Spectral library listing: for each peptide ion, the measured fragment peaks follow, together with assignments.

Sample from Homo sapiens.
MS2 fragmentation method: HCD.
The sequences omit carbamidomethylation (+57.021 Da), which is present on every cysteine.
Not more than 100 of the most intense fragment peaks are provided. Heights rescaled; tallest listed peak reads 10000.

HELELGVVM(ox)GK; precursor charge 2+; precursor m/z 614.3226
<peaks>
728.390(10000)
267.108(4524) b2
582.322(4182) precursor-CH4SO²⁺
1001.489(3574)
110.071(3335) immonium H
843.413(2710)
961.533(2350) y9
351.168(1890) y3
897.540(1874) y9-CH4SO
228.133(1478)
239.114(1477) a2
778.405(1337) b7
204.134(1178) y2
387.271(1168)
249.098(1125) b2-H2O
362.181(1112) b3-H2O
719.410(1096) y7
944.471(1064)
287.170(1049) y3-CH4SO
679.346(972) b6
450.235(945) y4
1026.581(883) y10-CH4SO
877.479(853) b8
509.235(821) b4
1090.580(791) y10
848.456(784) y8
129.103(686) y1-H2O
183.113(468)
380.193(434) b3
341.183(432)
175.119(428)
605.810(425) precursor-NH3²⁺
285.155(405)
1115.534(404)
211.107(394)
466.196(357)
1091.603(351)
750.414(344) a7
849.477(340) a8
596.804(333)
784.447(333)
364.699(324)
606.325(318) y6
681.396(298)
502.295(296)
130.086(283) y1-NH3
605.314(279) precursor-H2O²⁺
388.145(275)
542.328(269) y6-CH4SO
267.138(266)
368.191(258)
501.230(255)
573.323(229)
138.066(225)
610.910(223)
559.083(221)
342.127(220)
608.150(220)
221.104(217)
268.131(214)
136.076(202)
187.109(197) y2-NH3
393.860(191)
327.670(187)
227.103(181)
312.275(181)
120.081(180)
256.089(179)
243.134(175) int(EL)
172.071(175)
147.113(167) y1
133.893(144)
156.734(141)
135.603(133)
</peaks>
Assignment confidence: high

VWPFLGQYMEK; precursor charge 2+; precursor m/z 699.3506
<peaks>
217.136(10000)
127.087(7744)
1112.542(6831) y9
245.128(4592)
868.423(4521) y7
556.775(4104) y9²⁺
258.161(3735) a2
187.087(3269)
755.339(2952) y6
286.154(2942) b2
1015.492(2690) y8
172.115(2383)
120.081(2335) immonium F
628.401(2335)
104.053(1782) immonium M
159.091(1768) immonium W
195.077(1279)
132.081(1278)
147.113(1152) y1
173.129(1091)
570.261(1044) y4
201.124(1041)
129.103(973) y1-H2O
358.212(925) int(PFL)
926.495(891)
110.072(869)
706.353(833) int(PFLGQY)
543.290(726) int(PFLGQ)
1071.613(715)
136.076(693) immonium Y
130.086(678) y1-NH3
1100.638(645)
130.065(616)
185.165(595)
101.071(594) immonium Q
407.195(591) y3
317.219(580)
798.508(553)
966.439(552)
837.400(472)
99.092(343)
200.103(342)
276.158(340) y2
1208.664(334)
213.159(323)
314.209(323)
874.469(317)
175.119(316)
1224.606(312)
1286.576(286)
215.139(276)
143.118(274)
781.366(274)
678.363(264)
757.339(260)
170.060(260)
727.473(257)
761.394(249)
917.505(249)
605.345(246)
1122.502(236)
157.134(229)
875.976(224)
984.594(221)
199.181(219)
432.263(218)
240.135(213)
554.255(212)
239.095(210)
840.417(210)
432.172(195)
197.129(191)
311.137(190)
299.170(187) int(LGQ)
1125.505(187)
349.152(186) int(GQY)
169.133(185)
503.249(183)
203.138(175)
187.143(173)
213.139(172)
644.331(172)
260.194(168)
171.113(166)
251.148(164)
211.145(161)
369.212(161)
102.055(153) immonium E
295.107(148)
271.140(146)
225.045(143)
183.113(141)
307.288(140)
98.407(132)
106.176(131)
122.435(126)
</peaks>
Assignment confidence: high